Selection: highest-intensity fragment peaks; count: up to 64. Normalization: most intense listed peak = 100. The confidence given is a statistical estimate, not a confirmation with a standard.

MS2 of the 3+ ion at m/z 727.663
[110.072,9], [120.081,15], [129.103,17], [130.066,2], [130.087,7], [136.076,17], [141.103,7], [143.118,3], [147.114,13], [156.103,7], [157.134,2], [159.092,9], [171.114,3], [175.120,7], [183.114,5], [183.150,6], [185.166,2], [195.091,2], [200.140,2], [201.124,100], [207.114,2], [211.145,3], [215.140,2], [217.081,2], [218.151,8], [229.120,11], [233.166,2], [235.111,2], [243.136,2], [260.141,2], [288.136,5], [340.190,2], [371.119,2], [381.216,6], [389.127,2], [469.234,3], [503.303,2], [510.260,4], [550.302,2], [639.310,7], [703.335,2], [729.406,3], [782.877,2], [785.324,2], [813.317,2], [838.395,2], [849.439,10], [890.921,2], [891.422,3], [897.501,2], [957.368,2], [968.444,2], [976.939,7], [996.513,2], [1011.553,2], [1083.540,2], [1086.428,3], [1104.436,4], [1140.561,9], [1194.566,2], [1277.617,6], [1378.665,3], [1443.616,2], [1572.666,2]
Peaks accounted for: 147.11 (y1 +K) | 218.15 (y2 +A) | 381.22 (y3 +Y) | 510.26 (y4 +E) | 639.31 (y5 +E) | 849.44 (y7 +PL) | 996.51 (y8 +F) | 1083.54 (y9 +S) | 1140.56 (y10 +G) | 1277.62 (y11 +H) | 1378.67 (y12 +T) | 782.88 (y13^2 +W) | 890.92 (y15^2 +SE) | 976.94 (y17^2 +GD) | 229.12 (b2 +DI) | 129.10 (y1-H2O) | 130.09 (y1-NH3) | 200.14 (y2-H2O) | 838.40 (y14-H2O^2) | 968.44 (y17-NH3^2) | 785.32 (b7-H2O) | 201.12 (a2) | 143.12 (int. IG-CO) | 171.11 (int. IG) | 183.15 (int. PL-CO) | 195.09 (int. HG) | 207.11 (int. SF-CO) | 211.15 (int. PL) | 215.14 (int. LE-CO) | 217.08 (int. SE) | 235.11 (int. SF) | 243.14 (int. LE) | 260.14 (int. WT-CO) | 288.14 (int. WT) | 340.19 (int. PLE) | 469.23 (int. PLEE) | 703.34 (int. PLEEYA) | 110.07 (imm H) | 120.08 (imm F) | 136.08 (imm Y) | 159.09 (imm W) | 891.42 (y15^2 13C)
Best hit: DIGDSEWTHGSFPLEEYAK
How sure: 0.99
Modifications: none | Molecular formula: C98H137N23O34 | Monoisotopic mass: 2179.9698 Da | Share of listed intensity explained: 83% | Backbone bonds with an ion: 14 of 18 | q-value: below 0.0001

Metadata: The digest was prepared with trypsin. Peptide fragmentation: HCD.